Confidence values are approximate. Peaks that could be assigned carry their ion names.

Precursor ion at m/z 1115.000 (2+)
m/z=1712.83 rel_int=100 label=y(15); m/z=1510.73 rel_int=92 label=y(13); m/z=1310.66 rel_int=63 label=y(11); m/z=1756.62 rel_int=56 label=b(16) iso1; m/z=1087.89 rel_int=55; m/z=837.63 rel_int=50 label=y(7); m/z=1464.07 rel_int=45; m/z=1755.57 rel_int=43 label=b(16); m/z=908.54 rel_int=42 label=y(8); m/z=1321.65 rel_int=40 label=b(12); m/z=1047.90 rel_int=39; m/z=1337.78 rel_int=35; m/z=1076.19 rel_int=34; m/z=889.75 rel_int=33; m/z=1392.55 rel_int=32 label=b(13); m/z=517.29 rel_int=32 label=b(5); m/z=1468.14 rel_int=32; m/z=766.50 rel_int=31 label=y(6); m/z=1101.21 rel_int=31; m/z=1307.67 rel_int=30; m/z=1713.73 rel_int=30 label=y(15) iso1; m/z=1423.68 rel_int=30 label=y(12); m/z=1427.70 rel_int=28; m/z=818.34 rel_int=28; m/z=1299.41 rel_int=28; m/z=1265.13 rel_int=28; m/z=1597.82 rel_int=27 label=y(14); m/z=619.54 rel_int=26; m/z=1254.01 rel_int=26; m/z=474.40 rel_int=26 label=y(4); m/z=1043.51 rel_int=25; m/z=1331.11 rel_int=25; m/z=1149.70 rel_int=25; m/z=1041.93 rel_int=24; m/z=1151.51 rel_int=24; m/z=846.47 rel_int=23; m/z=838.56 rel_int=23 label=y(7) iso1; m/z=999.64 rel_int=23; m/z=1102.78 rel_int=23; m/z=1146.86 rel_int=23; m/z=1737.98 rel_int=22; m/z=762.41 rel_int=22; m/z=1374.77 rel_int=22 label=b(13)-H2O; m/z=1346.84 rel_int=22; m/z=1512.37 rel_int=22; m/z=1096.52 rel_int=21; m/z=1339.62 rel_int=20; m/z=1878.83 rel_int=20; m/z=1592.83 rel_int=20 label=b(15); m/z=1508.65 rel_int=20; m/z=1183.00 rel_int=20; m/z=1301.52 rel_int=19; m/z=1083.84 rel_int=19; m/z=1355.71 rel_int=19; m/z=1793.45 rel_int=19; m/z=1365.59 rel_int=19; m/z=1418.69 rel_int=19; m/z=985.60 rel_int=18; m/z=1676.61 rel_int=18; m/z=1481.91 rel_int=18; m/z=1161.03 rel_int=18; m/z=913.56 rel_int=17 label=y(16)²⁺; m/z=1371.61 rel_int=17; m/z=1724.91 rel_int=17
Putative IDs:
#1 GC[+57.0215]DALN[+0.9840]SSLEC[+57.0215]LAAEYPMVK - 99%
Chemical formula: C93H149N23O34S3 | Matched intensity: 41% | From protein: Phosducin (Pdc, P20942) | Location: 147-166 | Protein's organism: Rattus norvegicus | Residues whose order the peaks leave open: G1-A4, E10-L12, P17-K20

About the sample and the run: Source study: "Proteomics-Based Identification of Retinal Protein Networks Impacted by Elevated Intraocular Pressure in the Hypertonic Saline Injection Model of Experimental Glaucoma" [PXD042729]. Taxonomy: Rattus norvegicus. Retinal protein extraction, reduction, alkylation and trypsin digestion; nanoLC on a 15 cm EASY-Spray PepMap C18 column with a 2 h gradient; data-dependent CID MS/MS on an LTQ Orbitrap Velos Pro; two technical repeats per sample. Sample details: strain: Brown Norway; material: retina; health: ocular hypertension; treatment: hypertonic saline episcleral vein injection; time: 3 weeks after ocular hypertension. Protein cleavage by trypsin. Instrument for these spectra: LTQ Orbitrap Velos. MS2 resolution: low (0.5 m/z tolerance).